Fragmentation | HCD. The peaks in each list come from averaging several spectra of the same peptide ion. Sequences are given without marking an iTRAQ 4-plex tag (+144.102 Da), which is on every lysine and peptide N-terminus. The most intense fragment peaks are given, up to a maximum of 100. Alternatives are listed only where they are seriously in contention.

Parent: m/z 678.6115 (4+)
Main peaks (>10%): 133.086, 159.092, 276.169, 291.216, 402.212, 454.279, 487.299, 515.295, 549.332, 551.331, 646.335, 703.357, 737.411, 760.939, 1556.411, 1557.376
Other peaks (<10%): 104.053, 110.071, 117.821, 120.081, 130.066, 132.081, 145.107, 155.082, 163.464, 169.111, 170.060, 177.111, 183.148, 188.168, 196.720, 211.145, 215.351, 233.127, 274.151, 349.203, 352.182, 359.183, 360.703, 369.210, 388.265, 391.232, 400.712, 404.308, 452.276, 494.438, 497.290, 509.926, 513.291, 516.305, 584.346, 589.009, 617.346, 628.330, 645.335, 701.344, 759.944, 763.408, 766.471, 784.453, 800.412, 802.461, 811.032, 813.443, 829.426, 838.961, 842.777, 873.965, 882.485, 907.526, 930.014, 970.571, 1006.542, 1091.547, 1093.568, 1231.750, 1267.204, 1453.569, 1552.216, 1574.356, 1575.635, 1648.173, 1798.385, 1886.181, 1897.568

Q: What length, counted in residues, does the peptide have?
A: 19 amino acid residues.

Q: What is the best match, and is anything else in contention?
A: EQIMGPPIT(ph)PVKDSLWPYK
Probability correct: 98%
Could also be: nothing close

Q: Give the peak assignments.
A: M immonium (104.053), intact tag (145.107), int GP (155.082), W immonium (159.092), int PI-CO (183.148), int PI (211.145), b1 (274.151), y3++ (276.169), y1 (291.216), y4++ (369.210), b2 (402.212), y2 (454.279), a3 (487.299), b3-H2O (497.290), b3 (515.295), b3 13C (516.305), y3 (551.331), int PVKD (584.346), b4-H2O (628.330), b4 (646.335), b5 (703.357), y4 (737.411), y10++ (760.939), b6 (800.412), y11-H3PO4++ (802.461), b13-H3PO4++ (838.961), b14-H3PO4++ (882.485), y13-H3PO4++ (907.526)

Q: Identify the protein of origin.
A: Deoxynucleoside triphosphate triphosphohydrolase SAMHD1 (Samhd1, Q60710), residues 302 to 320.

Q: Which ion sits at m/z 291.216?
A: It is y1 at m/z 291.216: the last residue (K), charge 1+.